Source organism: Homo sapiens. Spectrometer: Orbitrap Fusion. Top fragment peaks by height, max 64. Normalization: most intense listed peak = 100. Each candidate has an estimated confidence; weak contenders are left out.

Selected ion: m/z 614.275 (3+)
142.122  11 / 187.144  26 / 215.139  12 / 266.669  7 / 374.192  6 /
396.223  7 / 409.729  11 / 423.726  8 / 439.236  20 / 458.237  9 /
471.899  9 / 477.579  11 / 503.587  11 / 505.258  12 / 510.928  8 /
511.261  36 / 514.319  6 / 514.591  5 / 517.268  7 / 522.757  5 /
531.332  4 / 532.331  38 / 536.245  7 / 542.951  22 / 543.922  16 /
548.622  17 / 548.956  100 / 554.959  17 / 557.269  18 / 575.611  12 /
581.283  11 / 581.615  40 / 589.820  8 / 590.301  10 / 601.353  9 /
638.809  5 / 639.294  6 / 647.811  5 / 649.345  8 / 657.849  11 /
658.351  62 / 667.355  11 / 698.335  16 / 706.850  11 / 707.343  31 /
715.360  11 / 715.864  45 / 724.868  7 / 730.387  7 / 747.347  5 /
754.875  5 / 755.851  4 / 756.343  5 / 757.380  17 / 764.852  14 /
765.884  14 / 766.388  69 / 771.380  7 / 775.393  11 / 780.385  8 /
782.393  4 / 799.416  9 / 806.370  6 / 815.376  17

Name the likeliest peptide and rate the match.
ITDHR[+10.0083]NVS[+79.9663]ES[+79.9663]PNR[+10.0083]K[+8.0142] (prob. 99%)

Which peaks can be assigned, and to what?
581.615 = prec-H3PO4³⁺; 532.331 = y4; 707.343 = y11-H3PO4²⁺; 187.144 = a2; 815.376 = y13-H3PO4²⁺; 764.852 = y12-H3PO4²⁺; 215.139 = b2; 601.353 = y5-H3PO4; 458.237 = b8-H3PO4²⁺; 423.726 = b7²⁺; 266.669 = y4²⁺; 514.319 = y4-H2O; 374.192 = b6²⁺; 522.757 = b9-H3PO4²⁺; 638.809 = y10-H3PO4²⁺

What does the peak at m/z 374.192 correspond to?
Ion b6²⁺ is the peak at m/z 374.192: the first 6 residues (ITDHRN), charge 2+.

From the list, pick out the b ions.
b2, b6 and b7.